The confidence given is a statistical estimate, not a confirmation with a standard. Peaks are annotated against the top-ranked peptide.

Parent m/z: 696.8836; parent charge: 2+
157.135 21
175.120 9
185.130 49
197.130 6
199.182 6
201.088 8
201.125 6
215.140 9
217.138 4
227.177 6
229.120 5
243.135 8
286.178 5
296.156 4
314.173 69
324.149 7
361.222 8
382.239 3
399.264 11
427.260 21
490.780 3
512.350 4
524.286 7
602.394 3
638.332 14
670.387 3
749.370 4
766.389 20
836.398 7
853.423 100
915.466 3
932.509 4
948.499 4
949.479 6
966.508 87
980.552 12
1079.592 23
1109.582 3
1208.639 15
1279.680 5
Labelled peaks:
- y1, 175.120
- y3, 361.222
- y4, 524.286
- y5, 638.332
- y6, 766.389
- y7, 853.423
- y8, 966.508
- y9, 1079.592
- y10, 1208.639
- y11, 1279.680
- b2, 185.130
- b3, 314.173
- b4, 427.260
- y6-NH3, 749.370
- y7-NH3, 836.398
- y8-H2O, 948.499
- y8-NH3, 949.479
- a2, 157.135
- a3, 286.178
- a4, 399.264
- internal IL-CO, 199.182
- internal AE, 201.088
- internal LS, 201.125
- internal EI-CO, 215.140
- internal IL, 227.177
- internal EI, 243.135
Proposed peptide: LAEILSQNYSVR
Confidence in the match: 99%
Modifications: none
Error: +8.4 ppm
Explained intensity: 89%
Backbone bonds with an ion: 10 of 11
Neutral mass: 1391.753 Da

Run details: organism=Homo sapiens. Fragmentation type: HCD.